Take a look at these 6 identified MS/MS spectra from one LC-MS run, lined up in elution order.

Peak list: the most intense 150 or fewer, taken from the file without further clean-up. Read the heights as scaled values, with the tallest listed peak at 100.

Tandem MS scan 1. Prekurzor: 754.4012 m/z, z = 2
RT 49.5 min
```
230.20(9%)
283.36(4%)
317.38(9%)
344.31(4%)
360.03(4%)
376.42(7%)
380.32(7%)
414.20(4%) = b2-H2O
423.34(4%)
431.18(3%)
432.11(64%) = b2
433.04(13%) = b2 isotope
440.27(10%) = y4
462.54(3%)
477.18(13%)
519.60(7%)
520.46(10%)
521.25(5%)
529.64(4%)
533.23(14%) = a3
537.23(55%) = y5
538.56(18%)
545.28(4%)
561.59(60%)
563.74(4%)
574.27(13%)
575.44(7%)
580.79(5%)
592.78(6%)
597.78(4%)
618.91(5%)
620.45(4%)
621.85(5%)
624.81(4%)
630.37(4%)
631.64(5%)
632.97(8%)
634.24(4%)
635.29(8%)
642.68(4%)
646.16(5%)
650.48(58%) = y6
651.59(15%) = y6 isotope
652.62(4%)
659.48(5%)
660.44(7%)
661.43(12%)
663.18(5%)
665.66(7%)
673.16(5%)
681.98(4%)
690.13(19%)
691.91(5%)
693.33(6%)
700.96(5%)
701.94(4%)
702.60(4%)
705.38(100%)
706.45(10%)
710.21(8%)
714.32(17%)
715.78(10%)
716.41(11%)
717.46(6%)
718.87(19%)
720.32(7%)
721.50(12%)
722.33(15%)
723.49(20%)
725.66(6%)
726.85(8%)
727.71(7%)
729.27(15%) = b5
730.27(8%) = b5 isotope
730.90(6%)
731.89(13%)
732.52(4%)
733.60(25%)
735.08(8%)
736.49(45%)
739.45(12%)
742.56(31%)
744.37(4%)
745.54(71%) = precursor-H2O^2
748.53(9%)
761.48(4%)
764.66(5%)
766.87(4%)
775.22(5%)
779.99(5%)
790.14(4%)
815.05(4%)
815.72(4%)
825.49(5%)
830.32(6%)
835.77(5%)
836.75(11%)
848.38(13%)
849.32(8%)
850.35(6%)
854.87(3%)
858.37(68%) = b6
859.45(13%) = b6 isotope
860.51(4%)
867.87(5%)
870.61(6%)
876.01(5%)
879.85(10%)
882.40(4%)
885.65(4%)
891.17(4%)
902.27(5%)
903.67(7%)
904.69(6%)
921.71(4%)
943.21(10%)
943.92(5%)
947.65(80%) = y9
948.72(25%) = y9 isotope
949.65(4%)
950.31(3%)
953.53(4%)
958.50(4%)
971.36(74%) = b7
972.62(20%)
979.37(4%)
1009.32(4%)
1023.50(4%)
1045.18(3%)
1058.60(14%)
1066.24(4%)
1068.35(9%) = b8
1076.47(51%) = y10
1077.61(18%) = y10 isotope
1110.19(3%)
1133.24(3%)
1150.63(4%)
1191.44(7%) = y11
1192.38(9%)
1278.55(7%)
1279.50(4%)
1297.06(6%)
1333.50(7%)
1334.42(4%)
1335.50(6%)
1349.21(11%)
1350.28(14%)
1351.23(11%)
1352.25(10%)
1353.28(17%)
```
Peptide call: [TMT6plex]-SDEPAELPPPAR (prob. 99%)
Error: -0.2 ppm; Taxon: Mus musculus; Order not shown by the fragments: P4-A5, P9-R12

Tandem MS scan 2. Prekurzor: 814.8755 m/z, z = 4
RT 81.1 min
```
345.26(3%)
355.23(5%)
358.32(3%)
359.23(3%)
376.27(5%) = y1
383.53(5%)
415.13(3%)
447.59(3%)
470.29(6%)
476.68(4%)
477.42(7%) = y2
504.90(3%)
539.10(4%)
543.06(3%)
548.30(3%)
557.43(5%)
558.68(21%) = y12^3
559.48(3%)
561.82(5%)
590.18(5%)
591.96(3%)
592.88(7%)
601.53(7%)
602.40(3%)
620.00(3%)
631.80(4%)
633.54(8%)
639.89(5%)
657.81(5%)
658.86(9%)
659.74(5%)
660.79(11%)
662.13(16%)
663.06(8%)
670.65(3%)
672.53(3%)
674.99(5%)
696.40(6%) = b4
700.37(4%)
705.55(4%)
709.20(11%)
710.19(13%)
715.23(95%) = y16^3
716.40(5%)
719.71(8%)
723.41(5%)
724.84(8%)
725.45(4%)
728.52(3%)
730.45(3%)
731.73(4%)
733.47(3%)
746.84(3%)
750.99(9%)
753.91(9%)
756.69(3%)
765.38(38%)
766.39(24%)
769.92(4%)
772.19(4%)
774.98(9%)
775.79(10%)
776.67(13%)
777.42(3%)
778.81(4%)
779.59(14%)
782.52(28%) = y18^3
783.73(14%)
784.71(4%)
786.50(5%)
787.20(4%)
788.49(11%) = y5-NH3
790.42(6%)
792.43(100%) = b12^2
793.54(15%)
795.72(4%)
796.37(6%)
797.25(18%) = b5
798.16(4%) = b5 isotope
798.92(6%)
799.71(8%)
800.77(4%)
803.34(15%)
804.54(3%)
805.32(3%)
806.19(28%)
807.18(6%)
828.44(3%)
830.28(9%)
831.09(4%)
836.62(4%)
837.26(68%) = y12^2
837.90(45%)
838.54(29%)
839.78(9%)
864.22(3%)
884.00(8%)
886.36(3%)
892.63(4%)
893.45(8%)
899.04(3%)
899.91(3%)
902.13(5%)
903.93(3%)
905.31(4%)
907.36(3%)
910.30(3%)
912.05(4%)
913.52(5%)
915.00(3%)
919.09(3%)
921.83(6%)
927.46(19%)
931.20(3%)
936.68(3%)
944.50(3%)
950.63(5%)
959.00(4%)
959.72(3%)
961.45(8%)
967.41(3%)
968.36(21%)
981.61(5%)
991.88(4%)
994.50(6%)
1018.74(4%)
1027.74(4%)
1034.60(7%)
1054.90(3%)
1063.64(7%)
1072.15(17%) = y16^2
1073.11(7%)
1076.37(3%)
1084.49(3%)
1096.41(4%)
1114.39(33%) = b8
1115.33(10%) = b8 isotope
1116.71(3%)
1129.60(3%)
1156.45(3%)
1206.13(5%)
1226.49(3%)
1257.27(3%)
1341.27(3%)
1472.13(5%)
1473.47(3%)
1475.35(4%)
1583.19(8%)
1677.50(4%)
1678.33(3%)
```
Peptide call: [TMT6plex]-YSDTTDSDPENEPFDEDQHSQITK[TMT6plex] (prob. 99%)
Error: -0.1 ppm; Taxon: Mus musculus; Order not shown by the fragments: Y1-T4, S7-D8, P9-E12, P13-I22

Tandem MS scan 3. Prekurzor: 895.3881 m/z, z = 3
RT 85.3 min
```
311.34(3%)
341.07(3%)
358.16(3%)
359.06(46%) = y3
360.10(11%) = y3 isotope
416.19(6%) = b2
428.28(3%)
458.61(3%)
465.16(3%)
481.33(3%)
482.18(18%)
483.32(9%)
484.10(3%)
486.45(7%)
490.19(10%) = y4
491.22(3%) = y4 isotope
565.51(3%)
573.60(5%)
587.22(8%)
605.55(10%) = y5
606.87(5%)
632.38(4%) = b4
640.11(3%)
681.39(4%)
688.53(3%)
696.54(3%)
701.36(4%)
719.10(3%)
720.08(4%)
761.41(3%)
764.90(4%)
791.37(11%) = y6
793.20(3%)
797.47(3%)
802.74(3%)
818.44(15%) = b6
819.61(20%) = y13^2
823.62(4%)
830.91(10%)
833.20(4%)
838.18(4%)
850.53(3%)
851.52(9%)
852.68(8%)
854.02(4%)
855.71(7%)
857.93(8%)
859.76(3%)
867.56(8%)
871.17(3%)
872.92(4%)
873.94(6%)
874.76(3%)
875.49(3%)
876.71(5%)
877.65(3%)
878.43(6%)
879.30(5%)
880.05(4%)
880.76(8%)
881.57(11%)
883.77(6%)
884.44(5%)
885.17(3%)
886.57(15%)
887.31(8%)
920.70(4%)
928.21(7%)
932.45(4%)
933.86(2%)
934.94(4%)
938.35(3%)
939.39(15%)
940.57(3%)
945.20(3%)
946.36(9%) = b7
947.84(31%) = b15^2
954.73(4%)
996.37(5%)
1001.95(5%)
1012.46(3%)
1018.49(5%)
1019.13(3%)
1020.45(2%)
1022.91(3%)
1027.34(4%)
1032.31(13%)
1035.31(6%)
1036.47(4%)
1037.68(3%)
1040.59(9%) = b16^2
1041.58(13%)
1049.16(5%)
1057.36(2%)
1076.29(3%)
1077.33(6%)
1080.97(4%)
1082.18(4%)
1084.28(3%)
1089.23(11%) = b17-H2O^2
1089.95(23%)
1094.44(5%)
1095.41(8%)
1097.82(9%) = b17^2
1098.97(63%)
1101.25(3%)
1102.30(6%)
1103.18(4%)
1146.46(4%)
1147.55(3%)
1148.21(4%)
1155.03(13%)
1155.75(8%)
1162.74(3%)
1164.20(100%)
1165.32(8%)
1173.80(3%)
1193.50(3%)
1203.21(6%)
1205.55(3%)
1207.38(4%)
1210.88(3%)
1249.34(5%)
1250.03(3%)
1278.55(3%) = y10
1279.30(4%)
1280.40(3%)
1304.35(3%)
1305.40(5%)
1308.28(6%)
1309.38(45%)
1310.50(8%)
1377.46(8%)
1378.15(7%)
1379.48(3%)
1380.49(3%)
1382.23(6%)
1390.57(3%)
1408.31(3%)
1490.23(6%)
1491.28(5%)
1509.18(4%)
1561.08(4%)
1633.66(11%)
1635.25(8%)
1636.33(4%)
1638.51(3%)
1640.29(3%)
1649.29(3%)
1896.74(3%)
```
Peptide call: [TMT6plex]-SVDTSVQTDDEDQDEWDMPSR (prob. 90%)
Error: +1.1 ppm; Taxon: Mus musculus; Order not shown by the fragments: S1-V2, D3-T4, S5-V6, D9-E11, D12-E15, P19-R21

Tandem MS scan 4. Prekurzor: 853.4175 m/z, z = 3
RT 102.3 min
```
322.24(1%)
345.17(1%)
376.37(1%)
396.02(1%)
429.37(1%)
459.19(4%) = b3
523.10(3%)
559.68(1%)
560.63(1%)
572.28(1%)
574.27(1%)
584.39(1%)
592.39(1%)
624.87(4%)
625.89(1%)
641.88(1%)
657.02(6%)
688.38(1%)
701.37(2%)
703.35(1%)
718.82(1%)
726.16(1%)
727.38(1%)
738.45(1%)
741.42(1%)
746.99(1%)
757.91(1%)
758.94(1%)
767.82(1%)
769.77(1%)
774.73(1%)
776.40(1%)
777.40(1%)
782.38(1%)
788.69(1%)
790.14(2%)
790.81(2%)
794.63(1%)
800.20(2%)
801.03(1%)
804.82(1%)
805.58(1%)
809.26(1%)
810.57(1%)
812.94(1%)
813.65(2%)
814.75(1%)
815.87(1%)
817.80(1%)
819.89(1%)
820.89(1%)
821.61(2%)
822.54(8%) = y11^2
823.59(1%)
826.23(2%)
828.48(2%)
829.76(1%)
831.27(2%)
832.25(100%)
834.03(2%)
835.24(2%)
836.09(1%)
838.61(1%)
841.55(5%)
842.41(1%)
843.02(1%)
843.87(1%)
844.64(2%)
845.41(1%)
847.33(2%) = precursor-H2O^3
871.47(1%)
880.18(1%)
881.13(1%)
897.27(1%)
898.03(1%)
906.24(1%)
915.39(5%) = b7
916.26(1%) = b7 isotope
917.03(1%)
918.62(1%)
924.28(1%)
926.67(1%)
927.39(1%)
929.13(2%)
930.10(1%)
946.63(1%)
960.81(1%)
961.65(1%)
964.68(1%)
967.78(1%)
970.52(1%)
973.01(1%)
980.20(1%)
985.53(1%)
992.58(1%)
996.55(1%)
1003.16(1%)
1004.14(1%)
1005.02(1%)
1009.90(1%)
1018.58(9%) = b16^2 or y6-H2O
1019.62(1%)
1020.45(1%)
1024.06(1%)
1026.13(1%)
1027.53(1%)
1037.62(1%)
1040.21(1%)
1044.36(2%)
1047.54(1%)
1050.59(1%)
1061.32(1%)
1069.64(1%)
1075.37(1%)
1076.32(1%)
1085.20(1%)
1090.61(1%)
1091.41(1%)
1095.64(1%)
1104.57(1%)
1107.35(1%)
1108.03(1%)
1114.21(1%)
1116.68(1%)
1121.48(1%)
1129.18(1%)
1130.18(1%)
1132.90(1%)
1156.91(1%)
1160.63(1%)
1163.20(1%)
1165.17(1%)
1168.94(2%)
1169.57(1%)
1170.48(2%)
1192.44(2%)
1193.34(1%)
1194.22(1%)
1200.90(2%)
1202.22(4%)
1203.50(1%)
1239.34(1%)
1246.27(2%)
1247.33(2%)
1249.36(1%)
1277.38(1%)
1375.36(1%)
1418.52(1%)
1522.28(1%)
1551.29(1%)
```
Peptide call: [TMT6plex]-DGGIEVDESDEFIREDM[Oxidation]K[TMT6plex] (prob. 90%)
Error: +1.8 ppm; Taxon: Mus musculus; Order not shown by the fragments: D1-G3, I4-D7, E8-K18

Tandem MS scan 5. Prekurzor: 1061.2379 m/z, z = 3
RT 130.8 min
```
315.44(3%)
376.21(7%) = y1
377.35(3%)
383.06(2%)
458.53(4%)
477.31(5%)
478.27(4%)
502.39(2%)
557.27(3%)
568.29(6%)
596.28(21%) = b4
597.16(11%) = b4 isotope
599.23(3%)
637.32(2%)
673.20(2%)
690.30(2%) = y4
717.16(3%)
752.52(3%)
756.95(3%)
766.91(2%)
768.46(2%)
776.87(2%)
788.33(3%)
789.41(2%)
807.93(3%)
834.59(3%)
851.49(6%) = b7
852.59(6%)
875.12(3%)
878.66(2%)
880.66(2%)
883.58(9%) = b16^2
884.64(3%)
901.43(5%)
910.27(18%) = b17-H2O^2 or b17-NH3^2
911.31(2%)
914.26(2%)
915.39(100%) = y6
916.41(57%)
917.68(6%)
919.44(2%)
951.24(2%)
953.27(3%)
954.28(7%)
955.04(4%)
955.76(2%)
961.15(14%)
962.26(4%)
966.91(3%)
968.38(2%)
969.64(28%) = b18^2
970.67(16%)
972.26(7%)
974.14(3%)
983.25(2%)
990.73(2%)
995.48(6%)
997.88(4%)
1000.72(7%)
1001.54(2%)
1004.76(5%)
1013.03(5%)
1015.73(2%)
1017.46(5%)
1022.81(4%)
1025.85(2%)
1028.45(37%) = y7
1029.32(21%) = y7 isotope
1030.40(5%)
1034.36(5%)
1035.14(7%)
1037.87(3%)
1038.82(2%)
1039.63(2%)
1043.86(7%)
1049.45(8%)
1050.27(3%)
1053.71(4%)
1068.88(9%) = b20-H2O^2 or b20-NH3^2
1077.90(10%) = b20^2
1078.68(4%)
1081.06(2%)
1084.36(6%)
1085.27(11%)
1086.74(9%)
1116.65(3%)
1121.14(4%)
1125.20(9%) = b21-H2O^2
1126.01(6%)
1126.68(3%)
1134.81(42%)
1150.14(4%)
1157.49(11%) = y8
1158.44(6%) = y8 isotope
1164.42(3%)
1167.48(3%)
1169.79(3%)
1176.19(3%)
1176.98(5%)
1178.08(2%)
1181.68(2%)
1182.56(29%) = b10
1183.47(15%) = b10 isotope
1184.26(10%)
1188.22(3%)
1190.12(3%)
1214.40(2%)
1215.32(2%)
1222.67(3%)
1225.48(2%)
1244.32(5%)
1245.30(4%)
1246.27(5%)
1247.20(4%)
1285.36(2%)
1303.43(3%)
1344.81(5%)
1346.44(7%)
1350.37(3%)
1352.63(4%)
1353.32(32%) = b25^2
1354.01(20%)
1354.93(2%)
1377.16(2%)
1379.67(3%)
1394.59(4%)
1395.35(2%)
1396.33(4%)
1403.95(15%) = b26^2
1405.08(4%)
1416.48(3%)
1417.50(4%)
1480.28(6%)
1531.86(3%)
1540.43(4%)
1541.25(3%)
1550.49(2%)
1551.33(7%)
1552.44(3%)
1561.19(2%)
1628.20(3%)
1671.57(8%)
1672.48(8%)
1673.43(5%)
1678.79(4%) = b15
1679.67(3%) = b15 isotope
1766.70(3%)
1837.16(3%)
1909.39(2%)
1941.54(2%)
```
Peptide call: [TMT6plex]-LGPVPSATTEPAEAQSATSELPQNVTK[TMT6plex] (prob. 99%)
Error: -0.0 ppm; Taxon: Mus musculus; Order not shown by the fragments: L1-V4, P5-A7, T8-E10, P11-Q15, A17-T18, P22-Q23, N24-V25

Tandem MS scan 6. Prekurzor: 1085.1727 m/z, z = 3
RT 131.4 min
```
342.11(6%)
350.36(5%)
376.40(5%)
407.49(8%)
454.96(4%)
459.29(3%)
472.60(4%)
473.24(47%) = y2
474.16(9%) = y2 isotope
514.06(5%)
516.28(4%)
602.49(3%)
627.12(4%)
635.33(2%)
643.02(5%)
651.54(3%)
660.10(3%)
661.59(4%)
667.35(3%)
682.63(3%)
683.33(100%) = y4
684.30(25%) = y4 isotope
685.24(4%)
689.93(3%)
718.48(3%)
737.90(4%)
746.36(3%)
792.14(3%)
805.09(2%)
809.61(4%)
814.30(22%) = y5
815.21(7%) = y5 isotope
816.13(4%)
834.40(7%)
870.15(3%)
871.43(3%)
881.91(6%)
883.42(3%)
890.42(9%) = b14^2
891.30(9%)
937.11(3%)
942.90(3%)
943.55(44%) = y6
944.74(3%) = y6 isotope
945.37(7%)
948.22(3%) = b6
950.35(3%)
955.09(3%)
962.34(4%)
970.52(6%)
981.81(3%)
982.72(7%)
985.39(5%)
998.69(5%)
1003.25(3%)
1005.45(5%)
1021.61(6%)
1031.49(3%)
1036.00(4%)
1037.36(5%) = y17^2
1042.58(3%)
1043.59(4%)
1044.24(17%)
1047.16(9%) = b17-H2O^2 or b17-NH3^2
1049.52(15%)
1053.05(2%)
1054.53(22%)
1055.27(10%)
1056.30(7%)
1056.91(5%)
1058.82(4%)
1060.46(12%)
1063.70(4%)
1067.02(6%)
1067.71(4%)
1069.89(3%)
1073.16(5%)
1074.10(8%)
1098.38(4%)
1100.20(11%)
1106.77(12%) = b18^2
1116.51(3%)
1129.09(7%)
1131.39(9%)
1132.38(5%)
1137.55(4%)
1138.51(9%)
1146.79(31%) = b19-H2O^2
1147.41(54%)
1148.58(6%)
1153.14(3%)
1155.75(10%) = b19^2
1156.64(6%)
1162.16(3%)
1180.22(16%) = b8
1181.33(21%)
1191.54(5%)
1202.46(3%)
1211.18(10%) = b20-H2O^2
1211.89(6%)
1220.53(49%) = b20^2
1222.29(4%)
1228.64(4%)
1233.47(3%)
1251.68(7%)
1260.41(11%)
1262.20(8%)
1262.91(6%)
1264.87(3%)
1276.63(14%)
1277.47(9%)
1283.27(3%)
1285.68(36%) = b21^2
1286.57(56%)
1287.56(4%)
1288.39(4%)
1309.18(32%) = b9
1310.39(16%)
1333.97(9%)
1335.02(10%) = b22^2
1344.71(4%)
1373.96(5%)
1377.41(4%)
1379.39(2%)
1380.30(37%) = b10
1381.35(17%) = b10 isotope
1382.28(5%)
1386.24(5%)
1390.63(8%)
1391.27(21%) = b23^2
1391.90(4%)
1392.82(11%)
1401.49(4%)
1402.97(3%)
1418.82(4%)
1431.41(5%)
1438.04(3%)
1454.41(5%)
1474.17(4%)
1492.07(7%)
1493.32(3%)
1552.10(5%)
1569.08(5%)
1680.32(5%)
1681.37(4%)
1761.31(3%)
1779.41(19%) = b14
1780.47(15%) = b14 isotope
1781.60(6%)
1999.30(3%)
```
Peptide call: [TMT6plex]-EEEEDSTMEAGDQVSEDTVEMPLPK[TMT6plex] (prob. 90%)
Error: +0.6 ppm; Taxon: Mus musculus; Order not shown by the fragments: E1-S6, T7-M8, G11-V14, S15-T18, P24-K25

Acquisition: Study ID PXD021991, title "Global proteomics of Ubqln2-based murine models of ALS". Species in the dataset: Homo sapiens and Mus musculus. Experimental condition: material: hippocampus; tmt channels: Ubqln2 knockout and wild type littermates mixed; method: TMT10-plex SPS-MS3, Orbitrap Fusion; fraction: 4. Digestion was done with trypsin. Tandem mass spectra were obtained by CID. Fragments were measured at unit resolution, so match them within 0.5 m/z.